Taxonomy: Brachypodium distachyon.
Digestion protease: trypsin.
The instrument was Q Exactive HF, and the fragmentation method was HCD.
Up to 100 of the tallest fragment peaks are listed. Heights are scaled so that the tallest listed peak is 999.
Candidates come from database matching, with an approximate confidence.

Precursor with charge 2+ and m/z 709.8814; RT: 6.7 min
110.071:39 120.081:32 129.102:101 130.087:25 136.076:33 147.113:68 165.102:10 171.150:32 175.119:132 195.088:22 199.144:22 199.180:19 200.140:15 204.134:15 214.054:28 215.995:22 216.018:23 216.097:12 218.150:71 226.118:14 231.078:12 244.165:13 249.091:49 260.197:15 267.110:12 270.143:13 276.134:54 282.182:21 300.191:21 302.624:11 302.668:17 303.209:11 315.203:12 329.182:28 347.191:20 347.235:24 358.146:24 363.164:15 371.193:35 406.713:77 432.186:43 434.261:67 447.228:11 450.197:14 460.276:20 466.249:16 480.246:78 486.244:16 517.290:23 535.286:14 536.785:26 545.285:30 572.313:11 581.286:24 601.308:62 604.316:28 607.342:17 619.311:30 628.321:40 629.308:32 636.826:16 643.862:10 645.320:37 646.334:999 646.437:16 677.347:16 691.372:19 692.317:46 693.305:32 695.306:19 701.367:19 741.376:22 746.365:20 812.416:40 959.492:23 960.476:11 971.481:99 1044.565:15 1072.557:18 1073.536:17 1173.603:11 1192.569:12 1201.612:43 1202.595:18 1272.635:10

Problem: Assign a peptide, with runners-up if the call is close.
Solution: RGYVQHAFLEAK (99%)

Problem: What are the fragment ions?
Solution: H immonium at 110.071, F immonium at 120.081, y1-H2O at 129.102, y1-NH3 at 130.087, Y immonium at 136.076, y1 at 147.113, y2-H2O at 200.140, y2 at 218.150, y3-H2O at 329.182, y3 at 347.191, b6 2+ at 371.193, b7 2+ at 406.713, y4 at 460.276, b8 2+ at 480.246, b9 2+ at 536.785, b10 2+ at 601.308, b5 at 604.316, y5 at 607.342, b11-NH3 2+ at 628.321, b11 2+ at 636.826, parent-NH3 2+ at 701.367, b6 at 741.376, b7 at 812.416, b8 at 959.492, b9 at 1072.557, b10 at 1201.612, b11 at 1272.635

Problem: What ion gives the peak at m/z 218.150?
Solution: The m/z 218.150 peak is y2, meaning the last 2 residues (AK), charge 1+.

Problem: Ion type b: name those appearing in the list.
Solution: b5, b6, b7, b8, b9, b10 and b11.

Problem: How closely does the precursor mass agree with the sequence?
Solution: Error +1.1 ppm vs. calculated m/z 709.8806.